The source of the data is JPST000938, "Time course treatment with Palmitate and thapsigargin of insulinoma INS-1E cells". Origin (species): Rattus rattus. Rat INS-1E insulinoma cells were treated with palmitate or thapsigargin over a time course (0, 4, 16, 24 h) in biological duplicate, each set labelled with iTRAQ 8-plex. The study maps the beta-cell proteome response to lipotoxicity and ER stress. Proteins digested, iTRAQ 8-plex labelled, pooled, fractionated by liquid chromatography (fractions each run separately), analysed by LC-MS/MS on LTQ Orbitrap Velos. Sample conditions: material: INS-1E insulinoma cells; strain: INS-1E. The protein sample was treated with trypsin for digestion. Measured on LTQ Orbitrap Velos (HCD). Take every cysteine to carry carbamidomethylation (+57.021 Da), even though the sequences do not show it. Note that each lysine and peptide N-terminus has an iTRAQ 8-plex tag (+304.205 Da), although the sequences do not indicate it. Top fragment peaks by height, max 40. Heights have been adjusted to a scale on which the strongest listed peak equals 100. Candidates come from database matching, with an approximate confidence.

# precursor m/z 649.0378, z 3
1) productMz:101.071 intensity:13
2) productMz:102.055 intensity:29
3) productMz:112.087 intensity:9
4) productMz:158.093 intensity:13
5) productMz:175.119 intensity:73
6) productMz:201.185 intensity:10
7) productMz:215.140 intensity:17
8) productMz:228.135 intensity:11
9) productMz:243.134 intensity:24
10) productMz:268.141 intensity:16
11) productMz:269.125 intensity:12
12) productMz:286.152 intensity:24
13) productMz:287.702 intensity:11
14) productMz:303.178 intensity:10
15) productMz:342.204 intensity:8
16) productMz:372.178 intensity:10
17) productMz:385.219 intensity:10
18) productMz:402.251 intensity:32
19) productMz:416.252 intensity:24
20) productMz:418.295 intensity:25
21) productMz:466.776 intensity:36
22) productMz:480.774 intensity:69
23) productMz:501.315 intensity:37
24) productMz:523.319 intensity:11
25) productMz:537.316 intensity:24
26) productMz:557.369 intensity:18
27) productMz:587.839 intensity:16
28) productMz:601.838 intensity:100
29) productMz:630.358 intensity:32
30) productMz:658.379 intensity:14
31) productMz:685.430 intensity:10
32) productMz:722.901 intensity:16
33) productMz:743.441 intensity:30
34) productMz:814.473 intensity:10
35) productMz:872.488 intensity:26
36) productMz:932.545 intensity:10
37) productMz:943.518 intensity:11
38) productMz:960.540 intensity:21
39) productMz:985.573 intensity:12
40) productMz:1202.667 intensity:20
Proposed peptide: IRQEEIEIEVVQR
ID confidence: secure
Formula: C77[13C]7H145N24[15N]O27; Matched intensity: 89%; Precursor neutral mass: 1944.092 Da; Residues the ladder does not order: Q3-E4
Interpreted peaks: 175.119 is y1; 303.178 is y2; 402.251 is y3; 501.315 is y4; 630.358 is y5; 743.441 is y6; 872.488 is y7; 985.573 is y8; 418.295 is b1; 287.702 is b2(2+); 416.252 is b4(2+); 960.540 is b5; 480.774 is b5(2+); 537.316 is b6(2+); 1202.667 is b7; 601.838 is b7(2+); 658.379 is b8(2+); 722.901 is b9(2+); 158.093 is y1-17; 286.152 is y2-17; 385.219 is y3-17; 557.369 is b2-17; 685.430 is b3-17; 814.473 is b4-17; 943.518 is b5-17; 932.545 is a5; 215.140 is int EI-28; 228.135 is int VQ; 243.134 is int EI; 342.204 is int IEV; 372.178 is int EEI; 101.071 is immonium Q; 102.055 is immonium E; 112.087 is immonium R-17